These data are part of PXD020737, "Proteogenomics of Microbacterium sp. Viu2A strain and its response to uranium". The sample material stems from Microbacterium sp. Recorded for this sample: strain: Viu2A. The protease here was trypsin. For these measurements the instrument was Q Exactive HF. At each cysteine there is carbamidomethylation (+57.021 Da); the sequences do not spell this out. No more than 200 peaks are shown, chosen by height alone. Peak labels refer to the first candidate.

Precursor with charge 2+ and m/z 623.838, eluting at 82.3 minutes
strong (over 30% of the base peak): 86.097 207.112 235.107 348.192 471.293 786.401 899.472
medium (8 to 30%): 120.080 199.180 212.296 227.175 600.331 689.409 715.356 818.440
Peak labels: 86.097 -> immonium L/I, 120.080 -> immonium F, 199.180 -> int. LL-CO, 207.112 -> a(2), 227.175 -> int. LL, 235.107 -> b(2), 348.192 -> b(3), 471.293 -> y(5), 600.331 -> y(6), 715.356 -> y(7), 786.401 -> y(8), 899.472 -> y(9)
Peptide matches:
#1 SFLLADEPGLGK - 99%
Matched intensity: 92%
Backbone bonds with an ion: 6 of 11
Order not fixed by the main ion series: S1-F2, P8-K12